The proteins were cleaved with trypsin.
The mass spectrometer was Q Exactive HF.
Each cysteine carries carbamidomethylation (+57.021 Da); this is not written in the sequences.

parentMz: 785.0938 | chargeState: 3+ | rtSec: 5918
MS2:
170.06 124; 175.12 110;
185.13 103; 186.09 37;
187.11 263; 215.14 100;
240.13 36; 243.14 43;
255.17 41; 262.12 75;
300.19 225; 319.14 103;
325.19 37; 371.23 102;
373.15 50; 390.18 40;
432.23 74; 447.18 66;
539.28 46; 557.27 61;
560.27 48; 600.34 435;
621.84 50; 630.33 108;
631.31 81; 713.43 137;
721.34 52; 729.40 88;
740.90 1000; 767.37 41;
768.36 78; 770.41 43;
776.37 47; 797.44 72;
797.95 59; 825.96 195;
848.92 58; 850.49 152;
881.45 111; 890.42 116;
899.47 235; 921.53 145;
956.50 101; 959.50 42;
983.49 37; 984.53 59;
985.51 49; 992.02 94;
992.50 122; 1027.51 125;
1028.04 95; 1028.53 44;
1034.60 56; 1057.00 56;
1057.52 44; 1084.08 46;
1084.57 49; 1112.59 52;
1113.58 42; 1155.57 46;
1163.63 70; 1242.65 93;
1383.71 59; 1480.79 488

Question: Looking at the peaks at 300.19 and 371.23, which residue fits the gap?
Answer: The interval measures 71.04 and matches alanine (A), residue mass 71.04.

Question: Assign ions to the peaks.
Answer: 175.12 y1 | 600.34 y5 | 713.43 y6 | 850.49 y7 | 921.53 y8 | 1034.60 y9 | 1383.71 y12 | 1480.79 y13 | 740.90 y13++ | 797.44 y14++ | 825.96 y15++ | 899.47 y16++ | 956.50 y17++ | 992.02 y18++ | 1084.08 y20++ | 187.11 b2 | 300.19 b3 | 371.23 b4 | 539.28 b6-NH3 | 185.13 internal LA | 186.09 internal AN | 215.14 internal EL-CO | 243.14 internal EL | 262.12 internal NF | 319.14 internal NFG | 325.19 internal GIPG | 390.18 internal ANFG | 447.18 internal PGYE | 560.27 internal PGYEL

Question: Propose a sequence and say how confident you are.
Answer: SVLAANFGIPGYELAHIPAKER [secure, 99%]